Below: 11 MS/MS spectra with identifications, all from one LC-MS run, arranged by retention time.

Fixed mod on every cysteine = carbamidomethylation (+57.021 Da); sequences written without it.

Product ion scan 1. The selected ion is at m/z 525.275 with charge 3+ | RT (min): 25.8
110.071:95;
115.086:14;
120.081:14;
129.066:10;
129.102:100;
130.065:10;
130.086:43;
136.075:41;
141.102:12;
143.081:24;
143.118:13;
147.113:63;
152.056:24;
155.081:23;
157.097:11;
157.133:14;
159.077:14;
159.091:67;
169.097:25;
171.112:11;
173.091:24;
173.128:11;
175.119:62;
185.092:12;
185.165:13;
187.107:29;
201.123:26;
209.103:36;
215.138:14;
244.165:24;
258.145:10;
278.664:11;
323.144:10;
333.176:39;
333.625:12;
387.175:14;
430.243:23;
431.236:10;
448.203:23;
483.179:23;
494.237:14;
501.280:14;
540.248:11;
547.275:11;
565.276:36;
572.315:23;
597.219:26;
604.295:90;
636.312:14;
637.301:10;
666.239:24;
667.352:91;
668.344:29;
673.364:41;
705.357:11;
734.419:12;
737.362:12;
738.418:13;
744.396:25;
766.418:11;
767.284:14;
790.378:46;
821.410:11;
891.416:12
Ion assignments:
667.352: b6
175.119: y1
673.364: y7-CH4SO
565.276: y5
201.123: a2
744.396: y8-CH4SO
572.315: y6-CH4SO
430.243: y4-CH4SO
501.280: y5-CH4SO
494.237: y4
636.312: y6
737.362: y7
766.418: b7
Best match: VERPGQVATAATM[Oxidation]AR
Reliability: 99%
Chemical formula: C64H112N22O22S
From protein: Phosphoribosyltransferase domain-containing protein (PANT1444_LOCUS8421, A0A7S0EHC0)
Measured neutral mass: 1572.803 Da
Residues the ladder does not order: V1-Q6, T12-A14

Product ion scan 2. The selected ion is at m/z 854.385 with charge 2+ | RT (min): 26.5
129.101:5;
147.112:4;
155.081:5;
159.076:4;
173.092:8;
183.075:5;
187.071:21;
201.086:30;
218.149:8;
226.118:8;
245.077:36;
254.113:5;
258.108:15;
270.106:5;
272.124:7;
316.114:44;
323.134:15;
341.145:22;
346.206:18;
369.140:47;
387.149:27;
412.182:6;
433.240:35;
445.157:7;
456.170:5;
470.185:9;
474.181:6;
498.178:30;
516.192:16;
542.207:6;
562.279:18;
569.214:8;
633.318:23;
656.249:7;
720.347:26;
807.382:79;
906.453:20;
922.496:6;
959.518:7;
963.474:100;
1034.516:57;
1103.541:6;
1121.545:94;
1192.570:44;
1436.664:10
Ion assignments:
963.474: y11
1121.545: y13
807.382: y9
1034.516: y12
369.140: b4-H2O
316.114: internal-ADE
1192.570: y14
245.077: internal-DE
433.240: y5
498.178: b5-H2O
201.086: b2
387.149: b4
720.347: y8
633.318: y7
187.071: internal-AD
906.453: y10
562.279: y6
346.206: y4
516.192: b5
258.108: internal-AAD
1436.664: y16
173.092: a2
218.149: y2
569.214: b6-H2O
272.124: b3
656.249: b7-H2O
1103.541: y13-H2O
129.101: y1-H2O
183.075: b2-H2O
254.113: b3-H2O
159.076: internal-AS
147.112: y1
Best match: EAADEASAGVSSAESGAAK
Reliability: 99%
Chemical formula: C67H110N20O32
From protein: Uncharacterized protein (PANT1444_LOCUS16534, A0A7S0F2T6)
Measured neutral mass: 1706.755 Da
Residues the ladder does not order: E1-A2, G16-A17

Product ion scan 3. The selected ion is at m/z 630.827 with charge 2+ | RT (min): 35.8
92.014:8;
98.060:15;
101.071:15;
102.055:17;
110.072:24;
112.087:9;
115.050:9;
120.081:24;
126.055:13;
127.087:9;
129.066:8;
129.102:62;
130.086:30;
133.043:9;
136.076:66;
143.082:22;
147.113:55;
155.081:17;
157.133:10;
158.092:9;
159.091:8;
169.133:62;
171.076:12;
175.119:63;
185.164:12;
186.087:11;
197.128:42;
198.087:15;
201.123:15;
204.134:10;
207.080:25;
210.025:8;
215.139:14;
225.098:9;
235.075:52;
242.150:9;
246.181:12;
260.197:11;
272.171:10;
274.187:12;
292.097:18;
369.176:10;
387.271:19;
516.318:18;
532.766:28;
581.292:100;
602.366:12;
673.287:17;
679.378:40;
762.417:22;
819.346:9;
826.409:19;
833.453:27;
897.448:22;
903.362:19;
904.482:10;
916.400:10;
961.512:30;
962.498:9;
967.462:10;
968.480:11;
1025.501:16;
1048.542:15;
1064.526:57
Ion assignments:
581.292: y11^2+
136.076: imm. Y
129.102: y1-H2O
169.133: a2
1064.526: y10
147.113: y1
197.128: b2
130.086: y1-NH3
532.766: y10^2+
102.055: imm. E
246.181: y2
369.176: internal-PGVD
Best match: VPPGVDESAYVK
Reliability: 90%
Chemical formula: C57H89N13O19
From protein: aconitate hydratase (PANT1444_LOCUS17584, A0A7S0HWX6)
Measured neutral mass: 1259.639 Da
Residues the ladder does not order: P3-Y10
Probable second peptide in the scan: M[Oxidation]SGAAM[Oxidation]YELVR (2+), giving y1 175.119, b2 235.075, y2 274.187, b3 292.097, y3 387.271, y5 679.378, y6 826.409, y7 897.448, y8 968.480, y9 1025.501

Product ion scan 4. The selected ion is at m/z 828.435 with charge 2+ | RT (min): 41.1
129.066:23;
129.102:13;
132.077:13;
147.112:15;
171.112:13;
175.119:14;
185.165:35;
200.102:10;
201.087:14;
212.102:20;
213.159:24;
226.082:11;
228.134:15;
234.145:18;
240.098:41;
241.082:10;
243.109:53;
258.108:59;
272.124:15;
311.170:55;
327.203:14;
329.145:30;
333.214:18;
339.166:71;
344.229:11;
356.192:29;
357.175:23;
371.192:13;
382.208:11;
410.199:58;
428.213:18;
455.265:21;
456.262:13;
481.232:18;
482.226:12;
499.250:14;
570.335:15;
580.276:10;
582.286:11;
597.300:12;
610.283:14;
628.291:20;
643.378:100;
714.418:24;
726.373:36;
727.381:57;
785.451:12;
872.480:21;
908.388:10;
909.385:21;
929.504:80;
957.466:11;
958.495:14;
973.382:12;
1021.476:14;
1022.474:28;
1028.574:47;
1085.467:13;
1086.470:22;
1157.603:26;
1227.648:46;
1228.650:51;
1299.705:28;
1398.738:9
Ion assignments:
643.378: y6
929.504: y10
339.166: b3-H2O
258.108: b2
410.199: b4-H2O
311.170: internal-PNV
1228.650: y13
1028.574: y11
240.098: b2-H2O
1299.705: y14
1157.603: y12
714.418: y7
357.175: b3
872.480: y9
212.102: internal-PN
628.291: b6
333.214: y3
234.145: y2
481.232: b5-H2O
428.213: b4
272.124: internal-AAE
228.134: internal-QV
147.112: y1
201.087: internal-AE
499.250: b5
610.283: b6-H2O
129.102: y1-H2O
371.192: internal-VAAE
171.112: internal-VA
785.451: y8
482.226: b5-NH3
382.208: internal-APNV
241.082: b2-NH3
1398.738: y15
Best match: EQVAAEVGSAAPNVVSK
Reliability: 99%
Chemical formula: C70H118N20O26
Measured neutral mass: 1654.855 Da
Residues the ladder does not order: E1-Q2, P12-V14

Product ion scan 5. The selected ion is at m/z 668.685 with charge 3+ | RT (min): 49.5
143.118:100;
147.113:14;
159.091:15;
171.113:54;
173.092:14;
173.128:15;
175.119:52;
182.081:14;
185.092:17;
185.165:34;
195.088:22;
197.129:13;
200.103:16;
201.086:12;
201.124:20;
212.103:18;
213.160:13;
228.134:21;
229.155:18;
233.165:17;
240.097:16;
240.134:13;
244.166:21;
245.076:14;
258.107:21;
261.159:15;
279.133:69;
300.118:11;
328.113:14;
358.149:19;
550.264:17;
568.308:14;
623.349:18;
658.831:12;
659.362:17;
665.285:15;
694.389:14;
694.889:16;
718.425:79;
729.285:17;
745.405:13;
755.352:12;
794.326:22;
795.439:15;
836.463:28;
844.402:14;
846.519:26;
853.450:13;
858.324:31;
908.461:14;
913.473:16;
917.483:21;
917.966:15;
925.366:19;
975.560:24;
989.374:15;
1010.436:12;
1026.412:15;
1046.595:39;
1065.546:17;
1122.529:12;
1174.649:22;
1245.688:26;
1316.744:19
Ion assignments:
143.118: a2
718.425: y6
171.113: b2
175.119: y1
1046.595: y9
846.519: y7
1245.688: y11
975.560: y8
1174.649: y10
917.483: y17^2+
1316.744: y12
623.349: y11^2+
694.889: y13^2+ isotope
795.439: y15^2+
908.461: y17-H2O^2+
694.389: y13^2+
Best match: AVEDTTAAAQAEKPVFLSR
Reliability: 99%
Chemical formula: C87H142N24O30
From protein: PRP28/DDX23-like helical domain-containing protein (PANT1444_LOCUS19040, A0A7S0I0U1)
Measured neutral mass: 2003.033 Da
Residues the ladder does not order: A1-V2, E3-D4, P14-S18
Probable second peptide in the scan: GHYLNSTAATMEDM[Oxidation]YER (3+), giving b2 195.088, b3 358.149, y5 729.285, y6 858.324, y7 989.374

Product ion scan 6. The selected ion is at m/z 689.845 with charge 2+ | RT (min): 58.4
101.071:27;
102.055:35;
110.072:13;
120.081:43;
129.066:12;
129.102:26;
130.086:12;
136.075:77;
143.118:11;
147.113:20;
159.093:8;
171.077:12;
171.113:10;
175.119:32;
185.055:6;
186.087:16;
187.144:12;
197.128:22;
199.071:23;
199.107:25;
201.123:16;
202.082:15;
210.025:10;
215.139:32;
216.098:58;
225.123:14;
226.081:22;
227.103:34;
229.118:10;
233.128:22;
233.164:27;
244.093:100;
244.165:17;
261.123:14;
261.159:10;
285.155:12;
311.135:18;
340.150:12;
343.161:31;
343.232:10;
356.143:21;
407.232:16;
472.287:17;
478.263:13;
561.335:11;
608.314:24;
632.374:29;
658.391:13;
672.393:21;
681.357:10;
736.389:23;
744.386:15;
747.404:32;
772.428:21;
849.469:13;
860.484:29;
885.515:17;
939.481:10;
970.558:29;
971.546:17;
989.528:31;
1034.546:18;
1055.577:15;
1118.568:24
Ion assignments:
136.075: imm. Y
102.055: imm. E
747.404: y7
175.119: y1
989.528: y9
860.484: y8
632.374: y6
1118.568: y10
608.314: y11^2+
233.128: a2
356.143: internal-PEE
261.123: b2
561.335: y5
Best match: YPEELDASVLSR
Reliability: 99%
Chemical formula: C60H95N15O22
From protein: UDP-galactopyranose mutase C-terminal domain-containing protein (PANT1444_LOCUS14182, A0A7S0EXE5)
Measured neutral mass: 1377.675 Da
Residues the ladder does not order: S8-S11
Probable second peptide in the scan: NEVGQISELM[Oxidation]LK (2+), giving y1 147.113, b2 244.093, b3 343.161, y3 407.232, y6 736.389, y7 849.469

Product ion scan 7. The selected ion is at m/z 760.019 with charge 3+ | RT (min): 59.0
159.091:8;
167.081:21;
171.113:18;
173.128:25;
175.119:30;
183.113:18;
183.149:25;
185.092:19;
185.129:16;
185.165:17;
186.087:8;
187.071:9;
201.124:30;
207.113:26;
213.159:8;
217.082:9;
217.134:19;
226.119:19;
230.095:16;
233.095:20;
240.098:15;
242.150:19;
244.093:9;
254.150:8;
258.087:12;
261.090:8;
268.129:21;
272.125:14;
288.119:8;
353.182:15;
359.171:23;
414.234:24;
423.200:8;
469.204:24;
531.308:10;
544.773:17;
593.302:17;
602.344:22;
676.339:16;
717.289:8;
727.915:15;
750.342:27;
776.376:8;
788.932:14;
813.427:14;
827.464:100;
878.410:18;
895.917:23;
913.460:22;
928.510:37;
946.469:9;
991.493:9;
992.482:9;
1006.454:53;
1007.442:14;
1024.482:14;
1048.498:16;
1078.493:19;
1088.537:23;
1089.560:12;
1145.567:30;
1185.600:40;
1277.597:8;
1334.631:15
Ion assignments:
827.464: y8
1185.600: y11
928.510: y9
201.124: b2
173.128: a2
414.234: y8^2+
469.204: internal-PQAGD
895.917: y16^2+
1088.537: y10
359.171: internal-PFN
602.344: y6
183.113: b2-H2O
544.773: y10^2+
593.302: y11^2+
531.308: y5
244.093: internal-AGD
717.289: b7-H2O
254.150: b3-H2O
288.119: internal-TAD
Best match: VTADTCSPFNPCTPQAGDIVK
Reliability: 90%
Chemical formula: C96H152N26O34S2
From protein: peptidylprolyl isomerase (PANT1444_LOCUS11802, A0A7S0EQA8)
Measured neutral mass: 2277.035 Da
Residues the ladder does not order: V1-T2, A3-T5, C6-N10, P14-Q15, G17-K21

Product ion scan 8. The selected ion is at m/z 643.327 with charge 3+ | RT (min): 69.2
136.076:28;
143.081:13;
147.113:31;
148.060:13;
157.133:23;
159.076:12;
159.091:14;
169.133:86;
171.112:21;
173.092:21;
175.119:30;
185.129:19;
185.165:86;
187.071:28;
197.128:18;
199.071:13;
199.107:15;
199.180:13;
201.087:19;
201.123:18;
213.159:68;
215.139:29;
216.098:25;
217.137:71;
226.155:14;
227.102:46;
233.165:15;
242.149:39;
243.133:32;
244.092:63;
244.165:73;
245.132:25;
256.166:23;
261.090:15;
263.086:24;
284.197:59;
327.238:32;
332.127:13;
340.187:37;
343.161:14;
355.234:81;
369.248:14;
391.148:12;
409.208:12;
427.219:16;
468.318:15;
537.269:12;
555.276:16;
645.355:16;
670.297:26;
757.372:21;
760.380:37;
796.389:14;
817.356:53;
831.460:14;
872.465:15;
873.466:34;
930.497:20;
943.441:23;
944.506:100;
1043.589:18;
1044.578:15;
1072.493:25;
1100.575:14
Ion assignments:
244.165: y2
217.137: a2
147.113: y1
245.132: b2
943.441: y8
555.276: y5-NH3
796.389: y7
226.155: y2-H2O
Best match: IMEALSVLQM[Oxidation]HSDNVPK
Reliability: 90%
Chemical formula: C82H138N22O27S2
From protein: Polyadenylate-binding protein (PANT1444_LOCUS11531, A0A7S0ETD6)
Measured neutral mass: 1926.959 Da
Residues the ladder does not order: I1-M2, E3-Q9, H11-V15

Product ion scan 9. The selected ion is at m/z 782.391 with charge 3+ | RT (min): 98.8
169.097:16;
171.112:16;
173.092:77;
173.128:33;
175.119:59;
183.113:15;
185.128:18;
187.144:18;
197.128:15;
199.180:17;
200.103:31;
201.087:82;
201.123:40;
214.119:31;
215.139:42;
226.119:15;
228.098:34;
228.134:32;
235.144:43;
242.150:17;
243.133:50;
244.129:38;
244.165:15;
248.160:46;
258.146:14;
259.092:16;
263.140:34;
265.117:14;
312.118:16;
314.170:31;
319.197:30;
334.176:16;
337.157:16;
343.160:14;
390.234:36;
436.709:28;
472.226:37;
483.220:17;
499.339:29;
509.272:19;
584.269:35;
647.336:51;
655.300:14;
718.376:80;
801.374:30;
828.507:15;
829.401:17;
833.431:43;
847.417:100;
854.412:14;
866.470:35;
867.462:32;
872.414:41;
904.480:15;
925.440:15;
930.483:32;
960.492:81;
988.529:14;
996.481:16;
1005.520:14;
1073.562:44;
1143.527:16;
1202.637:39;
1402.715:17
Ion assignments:
847.417: y8
201.087: internal-AE
960.492: y9
718.376: y7
173.092: b2
647.336: y6
243.133: internal-EL
248.160: y2
215.139: internal-EL-CO
872.414: b10
1202.637: y11
244.129: b3
390.234: y4
584.269: b7-H2O
200.103: internal-AQ
214.119: internal-AAA
314.170: internal-LEA
319.197: y3
801.374: b9
1402.715: y13
829.401: y8-H2O
1143.527: b13
259.092: internal-EE
996.481: b12-H2O
925.440: b11-H2O
226.119: b3-H2O
655.300: b8-H2O
854.412: b10-H2O
343.160: internal-AAAE
Best match: TAATDAAAQAAAEELLEAEQAATK
Reliability: 99%
Chemical formula: C97H161N27O40
From protein: Uncharacterized protein (PANT1444_LOCUS14093, A0A7S0EY46)
Measured neutral mass: 2344.151 Da
Residues the ladder does not order: T1-A2, T4-Q9, A12-E13, E14-L15, E19-Q20, T23-K24

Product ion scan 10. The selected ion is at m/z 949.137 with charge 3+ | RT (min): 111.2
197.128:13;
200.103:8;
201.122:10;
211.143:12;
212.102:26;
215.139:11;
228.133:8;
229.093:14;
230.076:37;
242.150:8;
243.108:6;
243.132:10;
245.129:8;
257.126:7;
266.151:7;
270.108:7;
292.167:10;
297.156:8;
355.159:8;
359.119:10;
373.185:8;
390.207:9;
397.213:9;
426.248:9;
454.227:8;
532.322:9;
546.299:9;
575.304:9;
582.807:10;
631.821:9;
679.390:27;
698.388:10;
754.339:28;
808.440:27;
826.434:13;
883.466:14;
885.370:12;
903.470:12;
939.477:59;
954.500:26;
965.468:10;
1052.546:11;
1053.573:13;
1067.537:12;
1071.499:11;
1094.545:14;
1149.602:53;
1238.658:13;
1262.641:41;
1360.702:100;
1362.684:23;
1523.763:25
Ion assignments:
1360.702: y11
939.477: y7
1149.602: y9
230.076: internal-DN
808.440: y6
679.390: y5
212.102: internal-PN
1523.763: y12
826.434: y13^2+
197.128: b2-H2O
211.143: internal-PI
1052.546: y8
215.139: b2
359.119: internal-DNE
243.132: internal-EL
292.167: internal-YK
575.304: y9^2+
532.322: y4
245.129: internal-IM
Best match: TIDNELEDTYKYPNPIMEFPLFR
Reliability: 90%
Chemical formula: C131H193N29O40S
Measured neutral mass: 2844.389 Da
Residues the ladder does not order: T1-I2, D3-Y10, P13-N14, P20-R23

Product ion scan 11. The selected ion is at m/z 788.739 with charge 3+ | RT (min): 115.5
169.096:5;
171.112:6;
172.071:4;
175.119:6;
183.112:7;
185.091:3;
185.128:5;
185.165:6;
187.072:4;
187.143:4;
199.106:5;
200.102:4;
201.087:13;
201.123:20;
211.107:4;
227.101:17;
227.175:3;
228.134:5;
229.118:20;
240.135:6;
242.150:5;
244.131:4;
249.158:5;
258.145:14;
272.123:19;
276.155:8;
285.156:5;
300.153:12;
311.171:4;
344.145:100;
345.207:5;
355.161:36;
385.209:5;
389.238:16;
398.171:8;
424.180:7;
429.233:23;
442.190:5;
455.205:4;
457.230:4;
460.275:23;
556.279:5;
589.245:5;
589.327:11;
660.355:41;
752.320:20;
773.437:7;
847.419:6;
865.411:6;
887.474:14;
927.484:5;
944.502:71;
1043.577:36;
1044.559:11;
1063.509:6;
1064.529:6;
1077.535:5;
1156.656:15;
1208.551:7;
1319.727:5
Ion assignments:
344.145: b3
944.502: y9
660.355: y6
355.161: internal-PEQ
1043.577: y10
429.233: a4
460.275: y4
229.118: b2
752.320: internal-PEQSFY
201.123: a2
272.123: internal-AEA
227.101: internal-PE
389.238: y3
1156.656: y11
258.145: y2-H2O
887.474: y8
201.087: internal-AE
398.171: internal-SFY
276.155: y2
1208.551: b10
773.437: y7
1319.727: y12
285.156: internal-GNL
927.484: y9-NH3
442.190: internal-PEQS
385.209: internal-LAEA
199.106: internal-PE-CO
185.128: internal-LA
228.134: internal-NL
457.230: b4
211.107: b2-H2O
172.071: internal-GN
Best match: LDDIPEQSFYLVGNLAEAIEK
Reliability: 99%
Chemical formula: C107H166N24O36
From protein: ATP synthase subunit beta (atpB, G9FI98)
Measured neutral mass: 2363.195 Da
Residues the ladder does not order: L1-D2, P5-F9, A16-E17, E20-K21

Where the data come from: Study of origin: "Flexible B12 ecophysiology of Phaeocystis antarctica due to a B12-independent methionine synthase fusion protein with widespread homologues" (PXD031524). Sampled organism(s): Phaeocystis antarctica. Protease used: trypsin. Acquisition was done on Q Exactive.